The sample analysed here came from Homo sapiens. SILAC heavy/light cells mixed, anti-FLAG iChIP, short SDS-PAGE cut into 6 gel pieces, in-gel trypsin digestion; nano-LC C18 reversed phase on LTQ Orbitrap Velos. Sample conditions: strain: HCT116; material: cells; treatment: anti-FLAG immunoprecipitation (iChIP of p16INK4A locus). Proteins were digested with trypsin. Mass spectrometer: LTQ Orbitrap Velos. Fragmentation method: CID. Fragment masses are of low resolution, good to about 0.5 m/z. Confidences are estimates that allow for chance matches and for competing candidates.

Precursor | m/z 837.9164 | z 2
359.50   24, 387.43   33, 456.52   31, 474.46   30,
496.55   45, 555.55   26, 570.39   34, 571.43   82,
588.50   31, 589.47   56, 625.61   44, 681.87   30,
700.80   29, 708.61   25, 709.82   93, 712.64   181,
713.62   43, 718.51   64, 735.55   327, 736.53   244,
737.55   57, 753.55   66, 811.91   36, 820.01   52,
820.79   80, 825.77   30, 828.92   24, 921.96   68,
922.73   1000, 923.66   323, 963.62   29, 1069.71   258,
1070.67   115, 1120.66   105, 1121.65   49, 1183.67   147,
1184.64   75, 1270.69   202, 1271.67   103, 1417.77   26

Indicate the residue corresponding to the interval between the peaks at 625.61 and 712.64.
Observed difference: 87.03. Matching residue: serine (S). Residue mass: 87.03.

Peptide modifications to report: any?
Yes, a heavy SILAC label on K15.

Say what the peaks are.
496.55 [y4] | 625.61 [y5 +E] | 712.64 [y6 +S] | 825.77 [y7 +I] | 922.73 [y8 +P] | 1069.71 [y9 +F] | 1183.67 [y10 +N] | 1270.69 [y11 +S] | 1417.77 [y12 +F] | 709.82 [y12 2+] | 753.55 [b7] | 963.62 [b9 +PI] | 387.43 [b4-H2O] | 474.46 [b5-H2O] | 588.50 [b6-H2O] | 589.47 [b6-NH3] | 735.55 [b7-H2O] | 713.62 [y6 M+1] | 923.66 [y8 M+1] | 1070.67 [y9 M+1] | 1184.64 [y10 M+1] | 1271.67 [y11 M+1]

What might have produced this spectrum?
{"EGAFSNFPISEETIK[+6.0201]": "very strong"}